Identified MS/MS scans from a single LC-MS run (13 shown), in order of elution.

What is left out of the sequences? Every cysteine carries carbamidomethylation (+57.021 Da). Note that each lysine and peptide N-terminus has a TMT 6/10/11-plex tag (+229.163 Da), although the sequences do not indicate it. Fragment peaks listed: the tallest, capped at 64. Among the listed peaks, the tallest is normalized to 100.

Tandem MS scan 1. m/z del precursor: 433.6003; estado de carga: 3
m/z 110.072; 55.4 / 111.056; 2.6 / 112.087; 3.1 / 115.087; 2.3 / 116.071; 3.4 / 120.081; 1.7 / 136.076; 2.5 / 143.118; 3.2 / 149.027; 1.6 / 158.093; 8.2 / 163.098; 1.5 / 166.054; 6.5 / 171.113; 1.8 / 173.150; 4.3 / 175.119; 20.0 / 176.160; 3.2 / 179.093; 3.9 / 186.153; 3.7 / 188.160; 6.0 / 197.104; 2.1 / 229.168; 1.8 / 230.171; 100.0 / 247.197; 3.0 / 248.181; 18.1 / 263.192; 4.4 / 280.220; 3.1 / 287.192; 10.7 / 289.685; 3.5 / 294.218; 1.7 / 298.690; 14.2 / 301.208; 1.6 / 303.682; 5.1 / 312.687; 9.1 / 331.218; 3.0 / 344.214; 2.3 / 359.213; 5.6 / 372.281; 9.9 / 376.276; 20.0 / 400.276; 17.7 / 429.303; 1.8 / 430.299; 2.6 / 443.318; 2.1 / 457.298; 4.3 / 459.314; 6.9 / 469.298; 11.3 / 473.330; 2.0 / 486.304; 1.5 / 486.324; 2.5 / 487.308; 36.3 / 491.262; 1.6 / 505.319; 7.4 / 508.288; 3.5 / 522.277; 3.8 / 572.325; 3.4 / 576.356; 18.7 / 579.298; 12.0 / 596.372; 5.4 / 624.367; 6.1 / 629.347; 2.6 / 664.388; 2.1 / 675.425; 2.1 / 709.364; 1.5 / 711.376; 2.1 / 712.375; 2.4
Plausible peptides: {"GISHVAEK": 0.99}
Fragment annotation: 110.072: imm H; 143.118: int VA-CO; 171.113: int VA; 230.171: whole tag; 287.192: b1; 303.682: b4-H2O++; 312.687: b4++; 372.281: a2; 376.276: y1; 400.276: b2; 459.314: a3; 469.298: b3-H2O; 487.308: b3; 505.319: y2; 576.356: y3; 596.372: a4; 624.367: b4; 675.425: y4

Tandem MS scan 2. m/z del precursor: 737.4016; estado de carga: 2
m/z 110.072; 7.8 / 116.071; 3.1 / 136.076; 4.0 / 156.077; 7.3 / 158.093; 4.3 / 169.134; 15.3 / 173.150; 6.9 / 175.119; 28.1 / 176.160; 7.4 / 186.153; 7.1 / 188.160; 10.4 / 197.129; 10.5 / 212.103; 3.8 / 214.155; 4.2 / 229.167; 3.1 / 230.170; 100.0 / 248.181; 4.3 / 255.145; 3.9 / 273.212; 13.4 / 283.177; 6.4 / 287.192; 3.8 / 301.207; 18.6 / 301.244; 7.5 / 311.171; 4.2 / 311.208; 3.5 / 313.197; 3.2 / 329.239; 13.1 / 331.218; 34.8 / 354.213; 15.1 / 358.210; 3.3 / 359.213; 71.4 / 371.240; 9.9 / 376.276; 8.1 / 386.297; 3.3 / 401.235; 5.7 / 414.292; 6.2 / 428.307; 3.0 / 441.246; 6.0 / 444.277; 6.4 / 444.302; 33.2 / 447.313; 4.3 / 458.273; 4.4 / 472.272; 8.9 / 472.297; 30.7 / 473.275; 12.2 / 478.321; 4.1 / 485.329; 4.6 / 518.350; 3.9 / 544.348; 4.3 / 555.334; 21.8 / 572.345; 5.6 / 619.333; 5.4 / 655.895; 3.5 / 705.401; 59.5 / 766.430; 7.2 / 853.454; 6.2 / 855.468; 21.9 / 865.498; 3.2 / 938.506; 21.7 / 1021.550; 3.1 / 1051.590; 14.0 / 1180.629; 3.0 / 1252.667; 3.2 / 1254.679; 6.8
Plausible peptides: {"EIM[Oxidation]PGGVSSPVR": 0.99}
Fragment annotation: 158.093: y1-NH3; 175.119: y1; 212.103: int PGG; 230.170: whole tag; 311.171: int PGGV; 331.218: a1; 354.213: y3-NH3; 359.213: b1; 371.240: y3; 441.246: y4-NH3; 444.302: a2; 458.273: y4; 472.297: b2; 555.334: b3-CH4SO; 619.333: b3; 705.401: parent-CH4SO++; 766.430: b6-CH4SO; 855.468: y9; 865.498: b7-CH4SO; 938.506: y10-CH4SO; 1051.590: y11-CH4SO

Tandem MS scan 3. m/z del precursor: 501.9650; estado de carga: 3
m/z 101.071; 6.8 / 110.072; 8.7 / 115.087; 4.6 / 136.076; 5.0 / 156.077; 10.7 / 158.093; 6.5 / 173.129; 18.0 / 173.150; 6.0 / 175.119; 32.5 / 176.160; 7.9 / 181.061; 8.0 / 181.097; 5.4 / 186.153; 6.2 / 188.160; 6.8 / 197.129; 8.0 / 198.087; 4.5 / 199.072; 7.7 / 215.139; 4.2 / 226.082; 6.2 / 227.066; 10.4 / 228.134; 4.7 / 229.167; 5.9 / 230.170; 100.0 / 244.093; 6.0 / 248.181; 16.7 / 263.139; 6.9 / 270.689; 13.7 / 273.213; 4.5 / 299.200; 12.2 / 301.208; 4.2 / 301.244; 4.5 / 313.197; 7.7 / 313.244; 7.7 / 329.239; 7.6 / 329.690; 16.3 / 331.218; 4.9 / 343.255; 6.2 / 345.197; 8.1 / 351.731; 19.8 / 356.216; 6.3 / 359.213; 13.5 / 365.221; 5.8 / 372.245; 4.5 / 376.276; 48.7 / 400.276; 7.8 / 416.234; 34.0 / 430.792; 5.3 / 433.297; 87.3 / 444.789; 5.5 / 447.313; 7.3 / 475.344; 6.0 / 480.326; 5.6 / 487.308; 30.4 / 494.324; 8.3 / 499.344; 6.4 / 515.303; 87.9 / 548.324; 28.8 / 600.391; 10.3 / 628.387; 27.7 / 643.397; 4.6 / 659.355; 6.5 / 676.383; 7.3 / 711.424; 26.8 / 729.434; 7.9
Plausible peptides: {"EGVITVQDGK": 0.99}
Fragment annotation: 101.071: imm Q; 197.129: int IT-H2O; 215.139: int IT; 228.134: int VQ; 230.170: whole tag; 244.093: int QD; 329.690: y4-H2O++; 331.218: a1; 359.213: b1; 376.276: y1; 416.234: b2; 433.297: y2; 487.308: a3; 515.303: b3; 548.324: y3; 600.391: a4; 628.387: b4; 659.355: y4-NH3; 676.383: y4; 711.424: b5-H2O; 729.434: b5

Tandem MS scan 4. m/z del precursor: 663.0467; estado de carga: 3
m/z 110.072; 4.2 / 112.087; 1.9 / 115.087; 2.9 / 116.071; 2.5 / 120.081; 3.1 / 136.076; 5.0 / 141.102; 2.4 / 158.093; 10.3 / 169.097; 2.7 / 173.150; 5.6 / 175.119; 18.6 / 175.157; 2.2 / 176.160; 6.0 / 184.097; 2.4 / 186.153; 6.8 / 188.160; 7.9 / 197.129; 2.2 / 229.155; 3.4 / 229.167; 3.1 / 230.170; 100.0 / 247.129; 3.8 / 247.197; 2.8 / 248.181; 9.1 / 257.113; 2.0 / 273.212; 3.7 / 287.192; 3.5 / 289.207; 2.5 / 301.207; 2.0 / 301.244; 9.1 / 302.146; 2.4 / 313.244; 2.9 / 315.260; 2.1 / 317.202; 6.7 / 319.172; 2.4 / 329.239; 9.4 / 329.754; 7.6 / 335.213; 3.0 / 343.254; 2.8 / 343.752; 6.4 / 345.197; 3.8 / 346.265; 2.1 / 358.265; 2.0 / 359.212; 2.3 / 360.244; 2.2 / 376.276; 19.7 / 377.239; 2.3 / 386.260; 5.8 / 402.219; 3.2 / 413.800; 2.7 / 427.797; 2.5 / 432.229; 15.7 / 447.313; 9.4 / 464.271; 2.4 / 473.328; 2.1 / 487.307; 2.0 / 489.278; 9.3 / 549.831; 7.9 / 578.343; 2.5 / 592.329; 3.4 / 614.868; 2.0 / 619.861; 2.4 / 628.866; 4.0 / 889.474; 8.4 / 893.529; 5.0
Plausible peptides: {"VKPAEDGTLEGLSGR": 0.99}
Fragment annotation: 112.087: imm R-NH3; 158.093: y1-NH3; 175.119: y1; 230.170: whole tag; 301.244: a1; 302.146: y3-NH3; 319.172: y3; 329.239: b1; 343.752: b2++; 427.797: b4++; 489.278: y5; 549.831: b6++; 578.343: b7++; 619.861: b8-H2O++; 628.866: b8++; 889.474: y9

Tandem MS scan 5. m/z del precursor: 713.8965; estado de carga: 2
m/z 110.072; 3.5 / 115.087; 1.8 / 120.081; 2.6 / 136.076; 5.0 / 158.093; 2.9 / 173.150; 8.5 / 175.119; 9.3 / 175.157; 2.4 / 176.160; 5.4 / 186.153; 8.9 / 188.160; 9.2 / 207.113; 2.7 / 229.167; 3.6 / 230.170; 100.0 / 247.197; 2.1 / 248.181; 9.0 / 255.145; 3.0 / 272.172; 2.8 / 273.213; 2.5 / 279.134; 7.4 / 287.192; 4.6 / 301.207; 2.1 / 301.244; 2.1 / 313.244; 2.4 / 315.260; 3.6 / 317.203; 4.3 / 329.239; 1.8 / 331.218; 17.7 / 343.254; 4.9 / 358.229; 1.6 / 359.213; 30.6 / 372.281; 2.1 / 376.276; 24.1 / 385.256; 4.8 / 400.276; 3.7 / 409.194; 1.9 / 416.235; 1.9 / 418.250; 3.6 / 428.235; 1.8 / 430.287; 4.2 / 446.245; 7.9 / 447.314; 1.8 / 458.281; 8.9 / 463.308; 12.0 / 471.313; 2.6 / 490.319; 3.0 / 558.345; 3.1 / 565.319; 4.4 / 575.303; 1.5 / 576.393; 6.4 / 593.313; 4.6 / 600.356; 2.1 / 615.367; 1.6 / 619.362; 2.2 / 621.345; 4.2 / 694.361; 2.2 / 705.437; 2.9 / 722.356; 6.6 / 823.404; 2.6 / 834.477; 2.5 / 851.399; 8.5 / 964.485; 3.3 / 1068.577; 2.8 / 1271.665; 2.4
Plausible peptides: {"ESFEEISK": 0.99}
Fragment annotation: 120.081: imm F; 230.170: whole tag; 331.218: a1; 359.213: b1; 376.276: y1; 418.250: a2; 428.235: b2-H2O; 446.245: b2; 463.308: y2; 565.319: a3; 575.303: b3-H2O; 576.393: y3; 593.313: b3; 694.361: a4; 705.437: y4; 722.356: b4; 823.404: a5; 834.477: y5; 851.399: b5; 964.485: b6; 1068.577: y7

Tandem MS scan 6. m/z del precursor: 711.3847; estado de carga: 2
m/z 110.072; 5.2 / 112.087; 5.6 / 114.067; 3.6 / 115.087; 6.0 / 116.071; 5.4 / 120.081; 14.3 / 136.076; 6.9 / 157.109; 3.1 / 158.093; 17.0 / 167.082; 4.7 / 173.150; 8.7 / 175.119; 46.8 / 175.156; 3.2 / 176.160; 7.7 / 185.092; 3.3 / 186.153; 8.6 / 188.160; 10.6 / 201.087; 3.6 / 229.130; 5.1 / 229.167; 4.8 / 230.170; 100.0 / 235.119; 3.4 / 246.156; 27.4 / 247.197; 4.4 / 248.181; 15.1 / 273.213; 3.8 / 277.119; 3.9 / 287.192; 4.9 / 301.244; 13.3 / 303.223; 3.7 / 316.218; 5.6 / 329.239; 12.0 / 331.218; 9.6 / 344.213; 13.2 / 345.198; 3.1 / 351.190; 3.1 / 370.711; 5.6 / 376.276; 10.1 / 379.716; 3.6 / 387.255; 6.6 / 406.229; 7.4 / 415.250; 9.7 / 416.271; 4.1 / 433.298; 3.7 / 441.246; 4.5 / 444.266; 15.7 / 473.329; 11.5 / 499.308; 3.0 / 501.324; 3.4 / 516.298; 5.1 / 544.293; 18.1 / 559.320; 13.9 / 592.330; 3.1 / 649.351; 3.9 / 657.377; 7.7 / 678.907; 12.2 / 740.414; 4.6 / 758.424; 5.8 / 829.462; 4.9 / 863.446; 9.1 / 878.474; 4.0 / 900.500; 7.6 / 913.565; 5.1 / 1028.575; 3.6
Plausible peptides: {"NAEITAAFEAR": 0.99}
Fragment annotation: 112.087: imm R-NH3; 120.081: imm F; 157.109: y1-H2O; 158.093: y1-NH3; 175.119: y1; 229.130: y2-NH3; 230.170: whole tag; 246.156: y2; 316.218: a1; 344.213: b1; 387.255: a2; 415.250: b2; 516.298: a3; 544.293: b3; 657.377: b4; 740.414: b5-H2O; 758.424: b5; 829.462: b6; 878.474: y8; 900.500: b7

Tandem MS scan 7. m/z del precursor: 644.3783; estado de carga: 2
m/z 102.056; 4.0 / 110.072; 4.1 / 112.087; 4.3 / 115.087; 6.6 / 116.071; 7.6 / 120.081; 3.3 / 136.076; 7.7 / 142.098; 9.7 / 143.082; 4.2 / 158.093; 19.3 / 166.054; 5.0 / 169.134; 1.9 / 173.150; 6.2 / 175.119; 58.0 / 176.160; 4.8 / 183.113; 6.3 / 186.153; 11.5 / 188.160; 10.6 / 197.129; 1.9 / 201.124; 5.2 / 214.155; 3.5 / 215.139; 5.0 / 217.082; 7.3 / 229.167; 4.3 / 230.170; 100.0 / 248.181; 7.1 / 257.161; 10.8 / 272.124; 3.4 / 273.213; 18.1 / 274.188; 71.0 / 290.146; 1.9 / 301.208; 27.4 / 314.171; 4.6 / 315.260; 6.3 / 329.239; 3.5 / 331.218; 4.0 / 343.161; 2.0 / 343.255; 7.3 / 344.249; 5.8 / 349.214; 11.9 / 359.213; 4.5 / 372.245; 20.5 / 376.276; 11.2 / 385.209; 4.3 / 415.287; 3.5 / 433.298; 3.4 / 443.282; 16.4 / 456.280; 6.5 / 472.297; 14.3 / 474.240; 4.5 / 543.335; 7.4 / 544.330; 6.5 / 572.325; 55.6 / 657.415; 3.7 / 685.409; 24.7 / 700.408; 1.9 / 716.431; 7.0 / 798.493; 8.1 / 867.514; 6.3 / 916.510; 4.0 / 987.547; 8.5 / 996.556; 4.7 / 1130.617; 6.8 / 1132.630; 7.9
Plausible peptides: {"AAAEIISEVR": 0.99}
Fragment annotation: 102.056: imm E; 112.087: imm R-NH3; 115.087: int AA-CO; 143.082: int AA; 158.093: y1-NH3; 175.119: y1; 183.113: int IS-H2O; 201.124: int IS; 217.082: int SE; 230.170: whole tag; 257.161: y2-NH3; 272.124: int AAE; 273.213: a1; 274.188: y2; 301.208: b1; 314.171: int AEI; 344.249: a2; 372.245: b2; 385.209: int AAEI; 415.287: a3; 443.282: b3; 544.330: a4; 572.325: b4; 657.415: a5; 685.409: b5; 716.431: y6; 798.493: b6; 867.514: b7-H2O; 916.510: y8; 987.547: y9; 996.556: b8-H2O

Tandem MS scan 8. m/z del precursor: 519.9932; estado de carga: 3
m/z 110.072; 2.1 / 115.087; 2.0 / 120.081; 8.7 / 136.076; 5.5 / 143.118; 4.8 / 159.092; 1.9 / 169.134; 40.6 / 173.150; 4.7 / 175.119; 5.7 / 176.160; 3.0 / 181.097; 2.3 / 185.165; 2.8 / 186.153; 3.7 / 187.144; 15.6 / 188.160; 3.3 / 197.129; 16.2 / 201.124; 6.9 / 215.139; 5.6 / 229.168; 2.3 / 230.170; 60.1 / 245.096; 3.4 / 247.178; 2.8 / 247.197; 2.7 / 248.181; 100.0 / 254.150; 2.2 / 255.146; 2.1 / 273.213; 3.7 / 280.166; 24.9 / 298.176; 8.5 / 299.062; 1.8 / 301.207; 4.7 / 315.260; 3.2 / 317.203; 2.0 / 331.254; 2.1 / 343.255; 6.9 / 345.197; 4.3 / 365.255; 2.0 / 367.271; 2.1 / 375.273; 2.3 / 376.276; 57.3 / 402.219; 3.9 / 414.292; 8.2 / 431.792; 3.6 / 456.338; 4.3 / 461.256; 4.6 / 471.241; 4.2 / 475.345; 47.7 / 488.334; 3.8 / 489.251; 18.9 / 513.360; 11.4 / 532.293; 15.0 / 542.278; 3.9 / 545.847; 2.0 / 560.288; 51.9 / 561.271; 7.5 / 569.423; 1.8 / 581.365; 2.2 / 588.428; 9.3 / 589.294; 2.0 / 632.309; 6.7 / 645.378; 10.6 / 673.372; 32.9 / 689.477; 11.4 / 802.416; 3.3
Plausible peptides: {"DGSAIPVTLVK": 0.99}
Fragment annotation: 230.170: whole tag; 280.166: int PVT-H2O; 298.176: int PVT; 317.203: a1; 345.197: b1; 376.276: y1; 402.219: b2; 461.256: a3; 471.241: b3-H2O; 475.345: y2; 489.251: b3; 532.293: a4; 542.278: b4-H2O; 560.288: b4; 588.428: y3; 645.378: a5; 673.372: b5; 689.477: y4

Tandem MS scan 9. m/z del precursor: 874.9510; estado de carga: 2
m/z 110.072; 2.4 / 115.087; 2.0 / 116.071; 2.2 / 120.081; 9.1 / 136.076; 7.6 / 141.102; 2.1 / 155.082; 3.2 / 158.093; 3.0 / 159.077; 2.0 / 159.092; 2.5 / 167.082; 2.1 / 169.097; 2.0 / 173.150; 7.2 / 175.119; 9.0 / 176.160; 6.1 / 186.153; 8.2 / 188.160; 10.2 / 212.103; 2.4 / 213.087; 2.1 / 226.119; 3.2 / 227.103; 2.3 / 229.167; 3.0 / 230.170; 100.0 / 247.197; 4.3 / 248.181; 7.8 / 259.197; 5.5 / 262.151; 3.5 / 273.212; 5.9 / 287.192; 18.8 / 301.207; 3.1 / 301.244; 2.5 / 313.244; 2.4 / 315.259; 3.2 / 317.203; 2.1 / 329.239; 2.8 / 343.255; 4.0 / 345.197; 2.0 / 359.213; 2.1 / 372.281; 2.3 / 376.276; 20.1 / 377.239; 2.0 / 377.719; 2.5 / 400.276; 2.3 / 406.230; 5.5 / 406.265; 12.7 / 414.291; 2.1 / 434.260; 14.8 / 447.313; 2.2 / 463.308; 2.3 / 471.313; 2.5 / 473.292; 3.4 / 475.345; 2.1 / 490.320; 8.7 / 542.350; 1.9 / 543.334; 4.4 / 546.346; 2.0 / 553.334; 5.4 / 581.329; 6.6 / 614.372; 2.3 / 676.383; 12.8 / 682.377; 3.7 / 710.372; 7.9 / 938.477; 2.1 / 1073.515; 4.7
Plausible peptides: {"GFFETFDGENK": 0.99}
Fragment annotation: 120.081: imm F; 230.170: whole tag; 259.197: a1; 287.192: b1; 376.276: y1; 406.265: a2; 434.260: b2; 473.292: y2-NH3; 490.320: y2; 553.334: a3; 581.329: b3; 676.383: y4; 682.377: a4; 710.372: b4; 938.477: y6; 1073.515: b7

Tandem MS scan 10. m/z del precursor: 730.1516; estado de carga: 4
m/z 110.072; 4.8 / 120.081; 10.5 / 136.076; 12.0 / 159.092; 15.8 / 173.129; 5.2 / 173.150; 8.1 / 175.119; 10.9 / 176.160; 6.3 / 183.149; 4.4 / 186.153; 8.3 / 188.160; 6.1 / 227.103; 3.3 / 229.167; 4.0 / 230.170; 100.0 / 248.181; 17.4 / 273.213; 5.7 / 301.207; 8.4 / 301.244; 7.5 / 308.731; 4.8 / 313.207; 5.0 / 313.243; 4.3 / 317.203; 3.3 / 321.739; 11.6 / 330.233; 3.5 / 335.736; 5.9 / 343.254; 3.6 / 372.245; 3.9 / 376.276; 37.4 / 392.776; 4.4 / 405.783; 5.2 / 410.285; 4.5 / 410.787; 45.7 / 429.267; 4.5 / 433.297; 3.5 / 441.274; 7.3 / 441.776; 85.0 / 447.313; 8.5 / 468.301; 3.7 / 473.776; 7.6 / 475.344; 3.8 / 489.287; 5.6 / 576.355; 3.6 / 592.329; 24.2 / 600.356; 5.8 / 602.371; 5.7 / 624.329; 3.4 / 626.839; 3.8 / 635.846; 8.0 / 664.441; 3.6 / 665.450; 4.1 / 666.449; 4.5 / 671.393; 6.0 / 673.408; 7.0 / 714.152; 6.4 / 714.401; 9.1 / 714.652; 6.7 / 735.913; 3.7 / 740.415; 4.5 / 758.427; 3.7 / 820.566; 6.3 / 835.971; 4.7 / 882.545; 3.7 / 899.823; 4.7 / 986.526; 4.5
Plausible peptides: {"M[Oxidation]KPDWDSLASTFEDSKK": 0.90}
Fragment annotation: 120.081: imm F; 159.092: imm W; 230.170: whole tag; 376.276: y1; 410.787: y3++; 468.301: y4++; 473.776: b4++; 624.329: b6++; 714.152: parent-CH4SO++++; 714.401: parent-CH4SO++++ isotope; 714.652: parent-CH4SO++++ 2nd isotope; 735.913: y9++; 820.566: y3; 835.971: y11++; 882.545: b4-CH4SO; 986.526: y13++

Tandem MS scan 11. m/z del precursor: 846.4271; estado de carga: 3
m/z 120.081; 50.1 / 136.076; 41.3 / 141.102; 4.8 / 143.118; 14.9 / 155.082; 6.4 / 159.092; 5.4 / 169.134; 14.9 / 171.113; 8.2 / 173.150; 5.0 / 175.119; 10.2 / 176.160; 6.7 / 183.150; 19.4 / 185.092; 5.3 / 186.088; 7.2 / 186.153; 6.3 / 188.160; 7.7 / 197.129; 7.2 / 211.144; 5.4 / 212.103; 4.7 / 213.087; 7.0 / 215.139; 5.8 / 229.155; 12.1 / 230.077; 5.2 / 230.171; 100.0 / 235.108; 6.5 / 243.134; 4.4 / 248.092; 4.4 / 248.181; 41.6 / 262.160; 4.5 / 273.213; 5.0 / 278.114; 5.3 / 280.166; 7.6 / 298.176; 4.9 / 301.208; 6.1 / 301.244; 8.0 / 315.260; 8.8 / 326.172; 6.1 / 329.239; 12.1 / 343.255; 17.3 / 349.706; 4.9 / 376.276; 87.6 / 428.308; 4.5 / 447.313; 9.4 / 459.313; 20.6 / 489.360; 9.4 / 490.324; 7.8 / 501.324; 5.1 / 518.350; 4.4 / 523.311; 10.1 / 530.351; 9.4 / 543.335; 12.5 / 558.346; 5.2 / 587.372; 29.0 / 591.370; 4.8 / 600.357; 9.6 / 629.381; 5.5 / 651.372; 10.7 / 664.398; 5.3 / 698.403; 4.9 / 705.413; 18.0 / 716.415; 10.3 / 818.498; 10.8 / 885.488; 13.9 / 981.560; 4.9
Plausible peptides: {"IFTNLYNDDDFGIEGAM[Oxidation]K": 0.99}
Fragment annotation: 120.081: imm F; 136.076: imm Y; 230.171: whole tag; 262.160: y2++; 315.260: a1; 343.255: b1; 376.276: y1; 459.313: y2-CH4SO; 490.324: b2; 523.311: y2; 530.351: y3-CH4SO; 587.372: y4-CH4SO; 591.370: b3; 651.372: y4; 705.413: b4; 716.415: y5-CH4SO; 818.498: b5; 981.560: b6

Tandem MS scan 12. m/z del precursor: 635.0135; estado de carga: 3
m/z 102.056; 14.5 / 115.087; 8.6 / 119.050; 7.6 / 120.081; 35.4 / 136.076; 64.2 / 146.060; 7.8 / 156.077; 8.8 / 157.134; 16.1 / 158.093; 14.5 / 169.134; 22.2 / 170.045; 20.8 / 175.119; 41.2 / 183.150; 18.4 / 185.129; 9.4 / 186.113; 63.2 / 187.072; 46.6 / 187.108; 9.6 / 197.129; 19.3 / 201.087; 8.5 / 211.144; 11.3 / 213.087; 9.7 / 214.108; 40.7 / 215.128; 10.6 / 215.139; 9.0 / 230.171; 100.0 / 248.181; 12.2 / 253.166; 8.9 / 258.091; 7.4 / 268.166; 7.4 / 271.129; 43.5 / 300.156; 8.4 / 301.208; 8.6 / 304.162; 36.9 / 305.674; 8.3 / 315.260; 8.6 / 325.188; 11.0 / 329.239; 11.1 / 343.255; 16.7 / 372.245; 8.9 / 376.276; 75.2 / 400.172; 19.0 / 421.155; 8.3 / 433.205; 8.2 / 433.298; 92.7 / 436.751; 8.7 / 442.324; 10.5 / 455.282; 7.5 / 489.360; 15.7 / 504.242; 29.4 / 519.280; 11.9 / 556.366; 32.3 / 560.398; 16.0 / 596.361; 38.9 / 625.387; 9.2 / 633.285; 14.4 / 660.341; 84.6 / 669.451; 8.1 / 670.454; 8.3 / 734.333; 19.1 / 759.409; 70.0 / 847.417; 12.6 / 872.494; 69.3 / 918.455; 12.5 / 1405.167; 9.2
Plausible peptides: {"VSEDVLLALTEAEER": 0.99}
Fragment annotation: 102.056: imm E; 158.093: y1-NH3; 175.119: y1; 230.171: whole tag; 304.162: y2; 329.239: b1; 433.205: y3; 504.242: y4; 633.285: y5; 660.341: b4; 734.333: y6; 759.409: b5; 847.417: y7; 872.494: b6; 918.455: y8

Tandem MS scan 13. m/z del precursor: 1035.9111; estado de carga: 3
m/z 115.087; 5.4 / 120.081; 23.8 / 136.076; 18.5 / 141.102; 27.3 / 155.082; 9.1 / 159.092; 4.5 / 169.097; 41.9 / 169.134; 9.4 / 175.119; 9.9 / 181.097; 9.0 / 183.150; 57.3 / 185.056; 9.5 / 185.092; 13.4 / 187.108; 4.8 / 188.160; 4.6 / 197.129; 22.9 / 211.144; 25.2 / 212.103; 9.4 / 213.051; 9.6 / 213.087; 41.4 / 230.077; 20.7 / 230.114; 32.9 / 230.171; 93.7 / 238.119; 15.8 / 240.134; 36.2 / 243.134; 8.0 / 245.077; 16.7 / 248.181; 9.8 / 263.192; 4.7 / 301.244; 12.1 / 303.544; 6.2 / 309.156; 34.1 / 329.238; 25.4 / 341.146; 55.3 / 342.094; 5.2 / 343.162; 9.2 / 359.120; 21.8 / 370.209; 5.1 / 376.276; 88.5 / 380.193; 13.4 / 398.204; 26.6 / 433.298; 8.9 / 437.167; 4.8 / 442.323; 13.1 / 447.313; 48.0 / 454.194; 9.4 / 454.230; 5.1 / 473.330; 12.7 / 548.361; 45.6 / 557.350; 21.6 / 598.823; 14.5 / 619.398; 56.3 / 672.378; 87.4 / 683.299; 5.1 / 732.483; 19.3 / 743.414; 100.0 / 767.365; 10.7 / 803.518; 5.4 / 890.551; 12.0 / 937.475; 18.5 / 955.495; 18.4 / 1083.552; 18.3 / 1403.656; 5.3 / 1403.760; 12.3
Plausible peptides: {"VLDDAPDQLNDELVPIPAASAIATAK": 0.99}
Fragment annotation: 141.102: int AP-CO; 169.097: int AP; 169.134: int VP-CO; 183.150: int PI-CO; 185.092: int PD-CO; 197.129: int VP; 211.144: int PI; 212.103: int AAS-H2O; 213.087: int PD; 230.077: int ND; 230.114: int AAS; 230.171: whole tag; 240.134: int PAA; 243.134: int EL; 245.077: int DE; 301.244: a1; 329.238: b1; 341.146: int PDQ; 343.162: int LND; 359.120: int NDE; 376.276: y1; 398.204: int PAASA; 442.323: b2; 447.313: y2; 454.230: int PDQL; 548.361: y3; 557.350: b3; 619.398: y4; 672.378: b4; 683.299: int PDQLND; 732.483: y5; 743.414: b5; 803.518: y6; 890.551: y7; 937.475: b7-H2O; 955.495: b7; 1083.552: b8

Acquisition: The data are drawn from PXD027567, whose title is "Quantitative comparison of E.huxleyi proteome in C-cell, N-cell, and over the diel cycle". This one is from Emiliania huxleyi. Enzymatic digestion was performed using trypsin. These are HCD spectra acquired on Q Exactive HF.